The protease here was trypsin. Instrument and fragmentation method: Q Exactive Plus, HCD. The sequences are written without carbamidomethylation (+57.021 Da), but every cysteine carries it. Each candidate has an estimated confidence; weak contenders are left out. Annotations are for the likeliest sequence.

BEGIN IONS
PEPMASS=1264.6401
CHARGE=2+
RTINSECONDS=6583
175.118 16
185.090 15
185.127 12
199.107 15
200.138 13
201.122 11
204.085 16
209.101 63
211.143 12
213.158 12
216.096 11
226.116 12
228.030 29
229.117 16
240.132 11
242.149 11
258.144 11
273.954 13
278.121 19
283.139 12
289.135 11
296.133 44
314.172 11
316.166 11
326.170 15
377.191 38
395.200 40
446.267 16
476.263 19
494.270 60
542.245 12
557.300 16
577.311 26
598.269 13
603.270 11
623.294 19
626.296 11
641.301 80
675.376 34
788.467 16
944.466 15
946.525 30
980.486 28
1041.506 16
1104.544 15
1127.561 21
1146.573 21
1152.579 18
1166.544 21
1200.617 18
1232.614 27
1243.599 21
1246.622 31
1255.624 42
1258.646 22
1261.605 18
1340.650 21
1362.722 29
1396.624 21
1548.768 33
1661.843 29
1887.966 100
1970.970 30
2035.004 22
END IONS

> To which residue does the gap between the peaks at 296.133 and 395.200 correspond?
The step is 99.067; valine (V) has residue mass 99.068 and matches it.

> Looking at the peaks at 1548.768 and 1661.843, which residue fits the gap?
A residue mass of 113.084, that of leucine or isoleucine (L/I), matches the observed gap of 113.075.

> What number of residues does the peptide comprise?
23 residues long.

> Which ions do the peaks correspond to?
- 446.267: y3+
- 675.376: y5+
- 788.467: y6+
- 946.525: y8+
- 1362.722: y12+
- 1548.768: y14+
- 1661.843: y15+
- 1887.966: y17+
- 944.466: y17++
- 2035.004: y18+
- 209.101: b2+
- 296.133: b3+
- 395.200: b4+
- 494.270: b5+
- 641.301: b6+
- 980.486: b9+
- 1166.544: b11+
- 557.300: y4-NH3+
- 1258.646: y11-NH3+
- 278.121: b3-H2O+
- 377.191: b4-H2O+
- 476.263: b5-H2O+
- 623.294: b6-H2O+
- 1255.624: precursor-H2O++
- 201.122: internal VT

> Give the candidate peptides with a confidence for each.
- AHSVVM[Oxidation]PELGESVTEGTITQWLK | firm